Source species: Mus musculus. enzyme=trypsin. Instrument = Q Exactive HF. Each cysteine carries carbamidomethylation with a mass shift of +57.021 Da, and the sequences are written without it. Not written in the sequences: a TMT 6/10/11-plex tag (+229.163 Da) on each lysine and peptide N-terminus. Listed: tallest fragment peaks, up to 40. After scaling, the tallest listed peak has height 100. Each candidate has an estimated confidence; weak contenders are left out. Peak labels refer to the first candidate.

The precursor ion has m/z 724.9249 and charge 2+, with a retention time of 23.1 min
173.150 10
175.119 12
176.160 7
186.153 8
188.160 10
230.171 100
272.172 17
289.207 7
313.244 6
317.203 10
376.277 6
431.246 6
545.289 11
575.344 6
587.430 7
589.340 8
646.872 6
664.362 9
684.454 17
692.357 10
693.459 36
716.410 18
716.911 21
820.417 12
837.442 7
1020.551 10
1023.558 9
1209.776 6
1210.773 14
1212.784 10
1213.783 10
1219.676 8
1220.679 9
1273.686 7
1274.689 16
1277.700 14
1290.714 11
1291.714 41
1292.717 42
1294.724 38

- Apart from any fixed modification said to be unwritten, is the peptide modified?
  Negative.

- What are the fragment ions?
  175.119 y1 +R
272.172 y2 +P
317.203 b1 +S
431.246 b2 +N
545.289 b3 +N
692.357 b4 +F
820.417 b5 +Q
589.340 b6++ +K
289.207 a1
664.362 a4
716.410 parent-NH3++
230.171 whole tag
716.911 parent-NH3++ 13C

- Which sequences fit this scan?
  #1 SNNFQKPR: 0.99